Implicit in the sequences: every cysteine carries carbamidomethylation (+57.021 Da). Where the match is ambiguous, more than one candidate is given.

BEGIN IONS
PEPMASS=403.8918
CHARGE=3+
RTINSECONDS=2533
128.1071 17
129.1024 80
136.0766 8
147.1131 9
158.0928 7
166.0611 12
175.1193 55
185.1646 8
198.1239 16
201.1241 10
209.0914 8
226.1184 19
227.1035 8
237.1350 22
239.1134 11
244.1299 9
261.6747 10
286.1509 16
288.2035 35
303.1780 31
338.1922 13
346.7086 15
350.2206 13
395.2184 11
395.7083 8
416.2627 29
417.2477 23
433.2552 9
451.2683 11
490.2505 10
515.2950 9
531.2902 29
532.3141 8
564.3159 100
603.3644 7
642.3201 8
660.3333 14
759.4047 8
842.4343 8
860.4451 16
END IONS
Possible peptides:
#1 IVHTVEDLQR, probability 99%
Mods: none; Chemical formula: C52H88N16O17; Calculated monoisotopic mass: 1208.6513 Da; Bonds covered: 7 of 9; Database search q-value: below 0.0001; Observed mass: 1208.654 Da
Fragment annotation: 158.0928 = y1-NH3+, 175.1193 = y1+, 185.1646 = a2+, 286.1509 = y2-NH3+, 303.1780 = y2+, 350.2206 = b3+, 416.2627 = y3+, 433.2552 = b4-H2O+, 451.2683 = b4+, 490.2505 = y8-H2O++, 531.2902 = y4+, 642.3201 = y5-H2O+, 660.3333 = y5+, 759.4047 = y6+, 842.4343 = y7-H2O+, 860.4451 = y7+

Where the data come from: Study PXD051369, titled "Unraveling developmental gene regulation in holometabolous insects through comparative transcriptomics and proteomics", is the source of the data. Sample from Bombyx mori. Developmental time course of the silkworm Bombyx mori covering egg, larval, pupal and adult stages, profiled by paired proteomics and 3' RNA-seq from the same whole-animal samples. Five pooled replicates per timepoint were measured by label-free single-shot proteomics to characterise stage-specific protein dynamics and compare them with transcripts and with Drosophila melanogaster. Conditions of this sample: material: whole animal; time: pupa, day 3 post-pupation; stage: pupa. Proteolysis: trypsin. Acquisition: HCD on Orbitrap Exploris 480.